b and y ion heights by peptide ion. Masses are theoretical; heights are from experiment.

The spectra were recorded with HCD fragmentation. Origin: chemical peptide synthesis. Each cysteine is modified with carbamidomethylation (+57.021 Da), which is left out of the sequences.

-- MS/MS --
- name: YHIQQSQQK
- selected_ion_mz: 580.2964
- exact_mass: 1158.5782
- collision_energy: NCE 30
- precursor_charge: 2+
     mass         I annotation
-----------------------------
  147.113        23        y1
  275.171         7        y2
  301.130       100        b2
  414.214        35        b3
  490.262        22        y4
  618.321         5        y5
  670.331         5        b5
  746.379        37        y6
  859.463        77        y7
  885.421         5        b7

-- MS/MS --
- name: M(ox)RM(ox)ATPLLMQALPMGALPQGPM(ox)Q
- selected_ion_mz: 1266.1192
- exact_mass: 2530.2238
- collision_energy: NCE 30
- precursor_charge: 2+
     mass         I annotation
-----------------------------
  147.076         2        y1
  294.112         4        y2
  391.165        20        y3
  448.186        30        y4
  576.245         2        y5
  623.264         6        b5
  638.814         2    b11^2+
  673.297       100        y6
  695.356         3    b12^2+
  786.381         8        y7
  833.401         2        b7
  914.440         2        y9
  946.485         3        b8
 1077.525         2        b9
 1142.533        19       y11
 1205.584         2       b10
 1276.621         3       b11
 1389.705        14       b12
 1617.798         2       b14
 1858.941         5       b17

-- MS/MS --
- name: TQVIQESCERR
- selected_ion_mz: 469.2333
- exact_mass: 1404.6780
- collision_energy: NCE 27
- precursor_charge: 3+
     mass         I annotation
-----------------------------
  166.114         1     y2^2+
  175.119         1        y1
  230.114        21        b2
  329.182         4        b3
  331.220         2        y2
  354.166         3     y5^2+
  418.688         2     y6^2+
  482.717        12     y7^2+
  539.259        37     y8^2+
  588.793       100     y9^2+
  652.822         8    y10^2+
  707.325         1        y5
  964.427         1        y7